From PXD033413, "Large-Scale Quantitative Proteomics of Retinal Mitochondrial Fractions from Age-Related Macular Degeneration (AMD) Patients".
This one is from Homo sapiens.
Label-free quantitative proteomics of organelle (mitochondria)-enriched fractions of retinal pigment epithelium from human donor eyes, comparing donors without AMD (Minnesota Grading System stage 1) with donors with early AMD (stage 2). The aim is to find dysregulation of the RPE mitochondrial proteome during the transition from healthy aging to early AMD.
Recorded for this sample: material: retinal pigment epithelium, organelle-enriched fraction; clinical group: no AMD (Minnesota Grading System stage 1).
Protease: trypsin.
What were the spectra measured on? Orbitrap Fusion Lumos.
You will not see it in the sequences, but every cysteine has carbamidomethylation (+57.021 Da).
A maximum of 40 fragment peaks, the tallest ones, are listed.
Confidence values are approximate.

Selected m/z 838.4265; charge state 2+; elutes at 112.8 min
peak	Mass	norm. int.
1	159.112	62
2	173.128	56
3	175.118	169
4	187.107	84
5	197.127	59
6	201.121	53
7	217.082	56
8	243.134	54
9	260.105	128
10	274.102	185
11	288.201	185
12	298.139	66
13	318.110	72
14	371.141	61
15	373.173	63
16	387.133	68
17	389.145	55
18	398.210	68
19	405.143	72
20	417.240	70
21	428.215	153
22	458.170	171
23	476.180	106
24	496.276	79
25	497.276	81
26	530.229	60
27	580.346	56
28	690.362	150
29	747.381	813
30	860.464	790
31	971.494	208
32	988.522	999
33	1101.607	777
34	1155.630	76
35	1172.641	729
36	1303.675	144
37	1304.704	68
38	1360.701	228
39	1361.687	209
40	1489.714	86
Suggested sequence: VSEGMALQLGCLELR - high, 99%
PTMs: only the fixed ones; Formula: C70H122N20O23S2; Error: -2.9 ppm; Cleavages seen: 12 of 14; Protein: Protein-tyrosine kinase 2-beta (PTK2B, Q14289); Protein positions: 170-184; Neutral mass: 1674.838 Da; Stretches of unproven order: V1-S2, C11-L12
Explained peaks:
| m/z | ion |
|---|---|
| 988.522 | y8 |
| 747.381 | y6 |
| 860.464 | y7 |
| 1101.607 | y9 |
| 1172.641 | y10 |
| 1360.701 | y12 |
| 971.494 | y8-NH3 |
| 288.201 | y2 |
| 274.102 | internal SEG |
| 175.118 | y1 |
| 690.362 | y5 |
| 1303.675 | y11 |
| 260.105 | internal GMA |
| 187.107 | b2 |
| 1155.630 | y10-NH3 |
| 405.143 | internal SEGM |
| 318.110 | internal EGM |
| 417.240 | y3 |
| 298.139 | b3-H2O |
| 373.173 | b4 |
| 159.112 | a2 |
| 217.082 | internal SE |
| 389.145 | internal EGMA |
| 243.134 | internal LE |